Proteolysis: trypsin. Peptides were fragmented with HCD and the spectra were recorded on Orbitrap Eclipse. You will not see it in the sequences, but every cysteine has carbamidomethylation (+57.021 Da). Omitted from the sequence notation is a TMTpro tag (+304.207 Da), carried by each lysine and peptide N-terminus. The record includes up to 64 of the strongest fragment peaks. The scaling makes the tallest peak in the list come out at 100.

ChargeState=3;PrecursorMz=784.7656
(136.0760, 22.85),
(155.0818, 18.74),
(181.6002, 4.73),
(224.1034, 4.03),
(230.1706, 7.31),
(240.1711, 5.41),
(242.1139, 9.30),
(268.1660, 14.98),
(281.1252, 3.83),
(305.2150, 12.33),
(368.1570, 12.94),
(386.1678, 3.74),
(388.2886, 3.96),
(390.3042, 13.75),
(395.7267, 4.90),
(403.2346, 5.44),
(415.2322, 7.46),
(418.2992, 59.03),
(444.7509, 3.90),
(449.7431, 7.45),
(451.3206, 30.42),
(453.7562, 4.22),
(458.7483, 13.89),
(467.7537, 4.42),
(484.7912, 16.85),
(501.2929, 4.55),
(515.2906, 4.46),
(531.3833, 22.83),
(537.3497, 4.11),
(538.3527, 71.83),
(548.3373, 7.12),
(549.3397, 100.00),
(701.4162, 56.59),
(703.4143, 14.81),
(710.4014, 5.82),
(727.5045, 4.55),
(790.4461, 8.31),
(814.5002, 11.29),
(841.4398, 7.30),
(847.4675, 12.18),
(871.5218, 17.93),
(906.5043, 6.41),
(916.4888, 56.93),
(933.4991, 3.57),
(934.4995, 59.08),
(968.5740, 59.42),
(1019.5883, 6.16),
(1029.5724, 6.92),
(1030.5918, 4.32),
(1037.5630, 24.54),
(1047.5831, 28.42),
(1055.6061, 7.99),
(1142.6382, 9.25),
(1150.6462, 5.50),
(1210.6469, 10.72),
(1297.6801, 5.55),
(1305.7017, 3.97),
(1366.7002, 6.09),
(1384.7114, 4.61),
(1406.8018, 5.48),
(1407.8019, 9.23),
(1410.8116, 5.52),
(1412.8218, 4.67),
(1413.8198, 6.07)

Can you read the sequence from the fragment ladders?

The 3+ precursor at m/z 784.7656 corresponds to a neutral mass of 2351.275 Da.

y series, read from the C-terminus, beginning at water plus a proton (19.018):
y1 451.3206: +432.3028 = K(+304.21)
y2 538.3527: +87.0321 = S
y3 701.4162: +163.0635 = Y
y4 814.5002: +113.0840 = L/I
y5 871.5218: +57.0216 = G
y6 968.5740: +97.0522 = P
y7 1055.6061: +87.0321 = S
y8 1142.6382: +87.0321 = S
y9 1305.7017: +163.0635 = Y
Gap between the last y ion and the whole peptide (MH+): 1046.58 = a gap of unknown composition

b ladder as read from the N-terminus, with a proton (1.007) as the base:
b1 418.2992: +417.2919 = L/I with the terminal +304.21
b2 549.3397: +131.0405 = M
b4 703.4143: +154.0746 = maybe G + P; order not shown
b5 790.4461: +87.0318 = S
b6 847.4675: +57.0214 = G
b7 934.4995: +87.0320 = S
b8 1047.5831: +113.0836 = L/I
b9 1210.6469: +163.0638 = Y
b10 1297.6801: +87.0332 = S
b11 1384.7114: +87.0313 = S

Combined: LM{154.0746}SGSLYSSPGLYSK. These steps give only the mass of each gap. L is written for L/I.

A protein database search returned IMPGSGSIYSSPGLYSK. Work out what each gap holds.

- PG: calculated 154.074, observed 154.0746
The whole peptide comes to 2351.269 Da, against 2351.275 measured.

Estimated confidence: very high
Matched peaks: 136.08 imm Y, 155.08 int. PG, 224.10 int. PGS-H2O, 242.11 int. PGS, 268.17 int. PGL, 305.22 intact tag, 386.17 int. PGSGS, 390.30 a1, 418.30 b1, 451.32 y1, 484.79 y6++, 538.35 y2, 549.34 b2, 701.42 y3, 703.41 b4, 790.45 b5, 814.50 y4, 847.47 b6, 871.52 y5, 906.50 a7, 916.49 b7-H2O, 934.50 b7, 968.57 y6, 1019.59 a8, 1029.57 b8-H2O, 1047.58 b8, 1055.61 y7, 1142.64 y8, 1210.65 b9, 1297.68 b10, 1305.70 y9, 1366.70 b11-H2O, 1384.71 b11